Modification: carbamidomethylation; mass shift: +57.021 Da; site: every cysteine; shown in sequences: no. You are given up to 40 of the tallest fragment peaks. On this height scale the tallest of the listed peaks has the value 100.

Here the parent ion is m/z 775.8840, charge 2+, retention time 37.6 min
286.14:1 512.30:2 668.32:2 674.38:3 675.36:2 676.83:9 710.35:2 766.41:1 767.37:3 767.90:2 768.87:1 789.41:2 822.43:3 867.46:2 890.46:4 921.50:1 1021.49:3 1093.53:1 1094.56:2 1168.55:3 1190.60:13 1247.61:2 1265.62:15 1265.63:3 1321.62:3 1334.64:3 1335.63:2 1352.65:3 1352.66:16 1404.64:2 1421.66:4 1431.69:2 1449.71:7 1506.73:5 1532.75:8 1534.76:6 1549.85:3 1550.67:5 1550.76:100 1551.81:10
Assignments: y5 674.38, y6 789.41, y7 890.46, y8 1021.49, y9 1168.55, y10 1265.62, y11 1352.65, y11^2+ 676.83, y12 1449.71, b3 286.14, b12 1404.64, y10-H2O 1247.61, y11-H2O 1334.64, y11-NH3 1335.63, y11-NH3^2+ 668.32, y12-H2O 1431.69, precursor-NH3^2+ 767.37, precursor 1550.76
Best candidate: TPSPFMTDELREK (secure)
PTMs: none
Molecular formula: C67H107N17O23S
Error: +5.7 ppm
Matched intensity: 64%
Source protein: Biotin carboxylase (accC, A0A3M7L812)
Residues: 242-254
Measured neutral mass: 1549.753 Da
Residues the ladder does not order: E9-E12

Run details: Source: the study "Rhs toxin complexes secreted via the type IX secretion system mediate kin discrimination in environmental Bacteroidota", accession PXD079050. The sample material stems from Chryseobacterium nematophagum. Digestion enzyme: trypsin. The spectra were recorded on timsTOF HT.